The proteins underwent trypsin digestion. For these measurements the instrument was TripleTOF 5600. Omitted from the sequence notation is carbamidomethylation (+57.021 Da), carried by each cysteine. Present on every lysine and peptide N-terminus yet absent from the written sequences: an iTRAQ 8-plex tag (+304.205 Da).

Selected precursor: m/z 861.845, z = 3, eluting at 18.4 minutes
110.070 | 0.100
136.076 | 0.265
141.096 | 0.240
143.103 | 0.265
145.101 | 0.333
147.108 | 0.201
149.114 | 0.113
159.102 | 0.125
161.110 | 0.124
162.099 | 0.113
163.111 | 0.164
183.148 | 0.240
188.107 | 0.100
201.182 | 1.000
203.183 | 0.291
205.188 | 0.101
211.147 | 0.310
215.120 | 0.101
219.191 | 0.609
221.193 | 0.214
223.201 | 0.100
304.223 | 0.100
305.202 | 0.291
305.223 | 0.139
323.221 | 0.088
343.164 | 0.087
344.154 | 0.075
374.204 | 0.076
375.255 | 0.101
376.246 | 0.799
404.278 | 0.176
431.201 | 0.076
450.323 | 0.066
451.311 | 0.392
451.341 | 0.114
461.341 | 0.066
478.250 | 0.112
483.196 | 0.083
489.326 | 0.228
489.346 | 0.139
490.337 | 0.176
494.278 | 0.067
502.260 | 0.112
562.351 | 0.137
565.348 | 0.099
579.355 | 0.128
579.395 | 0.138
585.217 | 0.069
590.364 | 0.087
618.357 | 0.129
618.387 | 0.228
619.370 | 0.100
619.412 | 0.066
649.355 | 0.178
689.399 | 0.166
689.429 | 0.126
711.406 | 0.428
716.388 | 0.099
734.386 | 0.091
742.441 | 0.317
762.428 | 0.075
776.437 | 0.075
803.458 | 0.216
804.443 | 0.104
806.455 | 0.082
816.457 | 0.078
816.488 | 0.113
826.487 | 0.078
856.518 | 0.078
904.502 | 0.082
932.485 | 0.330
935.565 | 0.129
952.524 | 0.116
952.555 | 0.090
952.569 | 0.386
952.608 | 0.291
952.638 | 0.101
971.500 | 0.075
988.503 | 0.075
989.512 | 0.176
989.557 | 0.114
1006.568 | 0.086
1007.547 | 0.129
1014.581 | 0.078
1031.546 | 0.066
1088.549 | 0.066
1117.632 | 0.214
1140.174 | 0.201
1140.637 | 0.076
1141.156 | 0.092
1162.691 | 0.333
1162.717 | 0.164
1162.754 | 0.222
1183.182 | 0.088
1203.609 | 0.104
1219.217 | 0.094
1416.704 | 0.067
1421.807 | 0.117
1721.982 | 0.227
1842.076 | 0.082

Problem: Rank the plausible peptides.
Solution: AIEANEGKPLPLYQK
Match confidence: 99%

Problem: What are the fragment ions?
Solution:
451.311	y1 +K
742.441	y3 +YQ
952.569	y5 +PL
1162.717	y7 +PL
376.246	b1 +A
489.326	b2 +I
618.387	b3 +E
689.399	b4 +A
803.458	b5 +N
932.485	b6 +E
989.512	b7 +G
1421.807	b8 +K
711.406	b8++
816.488	b10++ +PL
1842.076	b12 +PL
562.351	y2-NH3
935.565	y5-NH3
971.500	b7-H2O
461.341	a2
904.502	a6
374.204	int. PLY
502.260	int. PLYQ
619.370	int. EGK
136.076	immonium Y

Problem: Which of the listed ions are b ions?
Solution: b1, b2, b3, b4, b5, b6, b7, b8, b10 and b12.

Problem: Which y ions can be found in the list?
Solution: y1, y3, y5 and y7.

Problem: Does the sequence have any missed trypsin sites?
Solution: No.